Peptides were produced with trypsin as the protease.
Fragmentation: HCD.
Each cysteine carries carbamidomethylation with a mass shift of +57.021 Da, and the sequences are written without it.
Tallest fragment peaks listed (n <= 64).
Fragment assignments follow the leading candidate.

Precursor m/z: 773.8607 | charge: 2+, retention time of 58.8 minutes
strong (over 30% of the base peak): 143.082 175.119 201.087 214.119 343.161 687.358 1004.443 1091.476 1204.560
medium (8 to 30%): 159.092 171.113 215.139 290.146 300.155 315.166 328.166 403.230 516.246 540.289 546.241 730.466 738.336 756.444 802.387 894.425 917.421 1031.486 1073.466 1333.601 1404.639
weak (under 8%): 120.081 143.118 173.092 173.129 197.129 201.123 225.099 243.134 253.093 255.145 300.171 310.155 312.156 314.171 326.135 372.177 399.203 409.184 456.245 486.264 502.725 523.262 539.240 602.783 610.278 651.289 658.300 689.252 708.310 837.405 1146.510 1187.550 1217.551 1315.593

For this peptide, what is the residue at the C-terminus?
Arginine, symbol R.

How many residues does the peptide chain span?
A total of 13 residues.

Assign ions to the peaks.
175.119: y1
290.146: y2
403.230: y3
540.289: y4
687.358: y5
802.387: y6
1004.443: y8
502.725: y8++
1091.476: y9
546.241: y9++
1204.560: y10
602.783: y10++
1333.601: y11
1404.639: y12
143.082: b1
214.119: b2
343.161: b3
456.245: b4
523.262: y4-NH3
1073.466: y9-H2O
1315.593: y11-H2O
658.300: y11-H2O++
315.166: a3
173.092: AE-CO internal
173.129: LS-CO internal
201.087: AE internal
201.123: LS internal
215.139: EL-CO internal
243.134: EL internal
314.171: AEL internal
120.081: imm F

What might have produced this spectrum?
(+43.01)-VAELSSDDFHLDR
Estimated probability: 99%

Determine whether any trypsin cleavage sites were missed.
None present.